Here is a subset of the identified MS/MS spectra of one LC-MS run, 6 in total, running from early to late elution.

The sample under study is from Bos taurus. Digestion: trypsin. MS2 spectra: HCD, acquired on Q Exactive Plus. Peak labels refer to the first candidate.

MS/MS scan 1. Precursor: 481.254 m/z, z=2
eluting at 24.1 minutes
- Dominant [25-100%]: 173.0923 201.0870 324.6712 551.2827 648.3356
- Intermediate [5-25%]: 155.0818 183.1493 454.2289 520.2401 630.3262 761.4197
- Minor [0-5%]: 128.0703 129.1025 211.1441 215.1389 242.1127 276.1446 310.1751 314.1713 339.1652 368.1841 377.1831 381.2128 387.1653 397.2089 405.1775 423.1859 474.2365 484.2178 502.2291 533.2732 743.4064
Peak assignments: y2 = 310.1751 | y3 = 397.2089 | y4 = 454.2289 | y5 = 551.2827 | y5++ = 276.1446 | y6 = 648.3356 | y6++ = 324.6712 | y7 = 761.4197 | y7++ = 381.2128 | b2 = 201.0870 | b3 = 314.1713 | y1-H2O = 129.1025 | y5-H2O = 533.2732 | y6-H2O = 630.3262 | y7-H2O = 743.4064 | a2 = 173.0923 | int(PG) = 155.0818 | int(LP-CO) = 183.1493 | int(LP) = 211.1441 | int(PGS) = 242.1127 | int(PPGS) = 339.1652 | int(PGSY) = 405.1775 | int(PPGSY) = 502.2291
Rank 1: AELPPGSYK
Match probability: 99%

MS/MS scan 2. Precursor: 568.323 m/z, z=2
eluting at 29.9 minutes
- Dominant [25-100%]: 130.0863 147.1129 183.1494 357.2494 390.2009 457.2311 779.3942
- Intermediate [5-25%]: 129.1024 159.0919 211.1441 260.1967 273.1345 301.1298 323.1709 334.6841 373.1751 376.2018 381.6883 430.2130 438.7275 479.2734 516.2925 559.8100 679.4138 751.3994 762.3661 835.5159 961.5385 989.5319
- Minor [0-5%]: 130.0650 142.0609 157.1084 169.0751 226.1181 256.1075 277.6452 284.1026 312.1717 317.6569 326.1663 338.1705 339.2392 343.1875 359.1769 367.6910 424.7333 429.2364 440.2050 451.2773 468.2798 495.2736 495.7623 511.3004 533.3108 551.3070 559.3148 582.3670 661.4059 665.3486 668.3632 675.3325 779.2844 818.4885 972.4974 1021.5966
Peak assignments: y1 = 147.1129 | y2 = 260.1967 | y3 = 357.2494 | y5 = 582.3670 | y6 = 679.4138 | y7 = 835.5159 | y8 = 1021.5966 | y8++ = 511.3004 | b2 = 301.1298 | b3 = 457.2311 | b4++ = 277.6452 | b6 = 779.3942 | b6++ = 390.2009 | b7++ = 438.7275 | b8 = 989.5319 | b8++ = 495.2736 | y1-H2O = 129.1024 | y1-NH3 = 130.0863 | y3-H2O = 339.2392 | y4-NH3 = 468.2798 | y7-NH3 = 818.4885 | b2-NH3 = 284.1026 | b3-NH3 = 440.2050 | b5-NH3++ = 317.6569 | b6-NH3 = 762.3661 | b6-NH3++ = 381.6883 | b7-NH3++ = 430.2130 | b8-NH3 = 972.4974 | a2 = 273.1345 | a3 = 429.2364 | a6 = 751.3994 | a8 = 961.5385 | parent-H2O++ = 559.3148 | parent-NH3++ = 559.8100 | int(PI-CO) = 183.1494 | int(PI) = 211.1441 | int(PQ) = 226.1181 | int(PPQ) = 323.1709 | int(WR) = 343.1875 | int(RPPQ) = 479.2734 | int(PPQPI) = 533.3108 | immonium W = 159.0919
Rank 1: NWRPPQPIK
Match probability: 99%

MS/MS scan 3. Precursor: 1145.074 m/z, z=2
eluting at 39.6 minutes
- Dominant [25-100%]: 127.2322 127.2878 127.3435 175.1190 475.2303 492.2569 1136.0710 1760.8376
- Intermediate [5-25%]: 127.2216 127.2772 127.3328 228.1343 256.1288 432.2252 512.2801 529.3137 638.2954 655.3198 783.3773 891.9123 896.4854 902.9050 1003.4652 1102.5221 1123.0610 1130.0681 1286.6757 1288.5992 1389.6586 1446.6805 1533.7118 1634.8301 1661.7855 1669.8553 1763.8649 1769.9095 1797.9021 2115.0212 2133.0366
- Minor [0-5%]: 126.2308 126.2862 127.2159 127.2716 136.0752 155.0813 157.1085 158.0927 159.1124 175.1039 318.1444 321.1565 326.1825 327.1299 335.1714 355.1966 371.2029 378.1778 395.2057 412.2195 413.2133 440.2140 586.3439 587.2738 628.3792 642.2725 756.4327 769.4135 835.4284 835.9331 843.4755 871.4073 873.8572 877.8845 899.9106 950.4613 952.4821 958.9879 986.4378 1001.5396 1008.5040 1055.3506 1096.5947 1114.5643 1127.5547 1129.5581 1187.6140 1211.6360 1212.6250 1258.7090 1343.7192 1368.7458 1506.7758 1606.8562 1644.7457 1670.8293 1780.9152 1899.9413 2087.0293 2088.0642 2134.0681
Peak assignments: y1 = 175.1190 | y3 = 395.2057 | y4 = 492.2569 | y5 = 655.3198 | y6 = 783.3773 | y8 = 1003.4652 | y9 = 1102.5221 | y10 = 1288.5992 | y11 = 1389.6586 | y12 = 1446.6805 | y13 = 1533.7118 | y14 = 1661.7855 | y15 = 1760.8376 | y16++ = 958.9879 | y17++ = 1008.5040 | b5 = 529.3137 | b6 = 628.3792 | b7 = 756.4327 | b8 = 843.4755 | b10 = 1001.5396 | b11 = 1187.6140 | b12 = 1286.6757 | b13 = 1343.7192 | b14 = 1506.7758 | b15 = 1634.8301 | b16 = 1797.9021 | b19 = 2115.0212 | y1-H2O = 157.1085 | y1-NH3 = 158.0927 | y2-NH3 = 321.1565 | y3-NH3 = 378.1778 | y4-NH3 = 475.2303 | y5-NH3 = 638.2954 | y8-NH3 = 986.4378 | y14-NH3 = 1644.7457 | y16-NH3 = 1899.9413 | y16-NH3++ = 950.4613 | b3-H2O = 256.1288 | b4-H2O = 355.1966 | b5-NH3 = 512.2801 | a2 = 159.1124 | a19 = 2087.0293 | parent-H2O++ = 1136.0710 | int(PG) = 155.0813 | int(VQ) = 228.1343 | int(YPG) = 318.1444 | immonium Y = 136.0752
Rank 1: VSSVRVQSGTWVGYQYPGYR
Match probability: 99%

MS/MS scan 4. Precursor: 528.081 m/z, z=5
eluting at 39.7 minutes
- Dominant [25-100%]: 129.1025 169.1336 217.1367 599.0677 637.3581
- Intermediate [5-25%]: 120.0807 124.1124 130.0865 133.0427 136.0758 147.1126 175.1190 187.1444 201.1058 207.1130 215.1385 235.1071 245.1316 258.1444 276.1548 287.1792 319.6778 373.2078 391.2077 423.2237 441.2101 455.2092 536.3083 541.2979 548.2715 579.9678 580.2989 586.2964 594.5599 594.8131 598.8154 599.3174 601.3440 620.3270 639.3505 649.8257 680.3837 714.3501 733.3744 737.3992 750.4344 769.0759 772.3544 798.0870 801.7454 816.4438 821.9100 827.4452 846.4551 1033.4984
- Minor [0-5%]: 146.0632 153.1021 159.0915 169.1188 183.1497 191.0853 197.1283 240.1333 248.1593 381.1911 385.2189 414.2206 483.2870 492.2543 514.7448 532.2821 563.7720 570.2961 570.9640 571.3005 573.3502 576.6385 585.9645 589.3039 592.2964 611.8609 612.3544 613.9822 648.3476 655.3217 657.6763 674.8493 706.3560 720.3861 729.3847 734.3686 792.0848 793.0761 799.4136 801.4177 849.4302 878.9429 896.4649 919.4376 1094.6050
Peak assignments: y1 = 147.1126 | y2 = 276.1548 | y3 = 423.2237 | y4 = 536.3083 | y5 = 637.3581 | y6 = 750.4344 | y8++ = 483.2870 | y9 = 1094.6050 | y10++ = 611.8609 | y11++ = 680.3837 | y12++ = 737.3992 | y14++ = 816.4438 | y15++ = 896.4649 | y19+++ = 769.0759 | y20+++ = 798.0870 | b2 = 245.1316 | y1-H2O = 129.1025 | y1-NH3 = 130.0865 | y2-H2O = 258.1444 | y5-NH3 = 620.3270 | a2 = 217.1367 | int(SFR) = 391.2077 | immonium F = 120.0807 | immonium C(cam) = 133.0427
Rank 1: LMSFRPIC[Carbamidomethyl]SANHKESKITIFEK
Match probability: 99%

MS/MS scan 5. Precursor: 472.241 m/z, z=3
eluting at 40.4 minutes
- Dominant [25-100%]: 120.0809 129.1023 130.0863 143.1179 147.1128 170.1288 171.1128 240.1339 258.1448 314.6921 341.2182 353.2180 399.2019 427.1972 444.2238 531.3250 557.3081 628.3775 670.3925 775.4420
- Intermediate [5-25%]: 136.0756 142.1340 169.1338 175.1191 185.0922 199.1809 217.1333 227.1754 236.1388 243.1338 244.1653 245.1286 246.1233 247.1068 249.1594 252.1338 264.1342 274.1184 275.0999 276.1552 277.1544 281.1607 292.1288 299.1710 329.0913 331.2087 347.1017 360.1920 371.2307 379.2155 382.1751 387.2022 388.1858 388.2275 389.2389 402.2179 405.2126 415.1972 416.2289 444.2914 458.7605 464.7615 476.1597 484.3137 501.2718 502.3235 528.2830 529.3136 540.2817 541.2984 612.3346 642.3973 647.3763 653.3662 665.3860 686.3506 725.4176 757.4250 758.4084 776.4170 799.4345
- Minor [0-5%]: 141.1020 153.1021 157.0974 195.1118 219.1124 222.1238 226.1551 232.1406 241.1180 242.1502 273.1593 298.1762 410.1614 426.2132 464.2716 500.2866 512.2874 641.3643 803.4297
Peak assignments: y1 = 147.1128 | y2 = 244.1653 | y3 = 341.2182 | y3++ = 171.1128 | y5 = 541.2984 | y6 = 612.3346 | y7 = 725.4176 | b3 = 347.1017 | y1-H2O = 129.1023 | y1-NH3 = 130.0863 | y2-H2O = 226.1551 | b3-H2O = 329.0913 | b4-H2O = 476.1597 | immonium F = 120.0809
Rank 1: EGC[Carbamidomethyl]FPVLAAEPPK
Match probability: 99%

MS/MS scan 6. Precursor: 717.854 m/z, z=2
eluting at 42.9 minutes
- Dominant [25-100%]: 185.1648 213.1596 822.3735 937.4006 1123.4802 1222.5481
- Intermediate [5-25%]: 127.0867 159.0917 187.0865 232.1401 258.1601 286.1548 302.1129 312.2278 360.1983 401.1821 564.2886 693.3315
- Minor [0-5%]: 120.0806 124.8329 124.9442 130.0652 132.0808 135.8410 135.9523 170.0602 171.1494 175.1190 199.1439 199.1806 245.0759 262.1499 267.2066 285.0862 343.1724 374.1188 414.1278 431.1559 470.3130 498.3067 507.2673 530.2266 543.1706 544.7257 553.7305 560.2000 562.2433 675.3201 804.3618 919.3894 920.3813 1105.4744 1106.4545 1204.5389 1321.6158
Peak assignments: y1 = 175.1190 | y2 = 232.1401 | y3 = 360.1983 | y4 = 507.2673 | y5 = 564.2886 | y6 = 693.3315 | y7 = 822.3735 | y8 = 937.4006 | y9 = 1123.4802 | y9++ = 562.2433 | y10 = 1222.5481 | y11 = 1321.6158 | b2 = 213.1596 | b3 = 312.2278 | b4 = 498.3067 | y3-NH3 = 343.1724 | y6-H2O = 675.3201 | y7-H2O = 804.3618 | y8-H2O = 919.3894 | y8-NH3 = 920.3813 | y9-H2O = 1105.4744 | y9-NH3 = 1106.4545 | y9-NH3++ = 553.7305 | y10-H2O = 1204.5389 | a2 = 185.1648 | a4 = 470.3130 | int(VV-CO) = 171.1494 | int(VV) = 199.1439 | int(DE) = 245.0759 | int(VW-CO) = 258.1601 | int(VW) = 286.1548 | int(WD) = 302.1129 | int(DEE) = 374.1188 | int(VWD) = 401.1821 | int(WDE) = 431.1559 | int(VWDE) = 530.2266 | int(WDEE) = 560.2000 | immonium F = 120.0806 | immonium W = 159.0917
Rank 1: IVVWDEEGFQGR
Match probability: 99%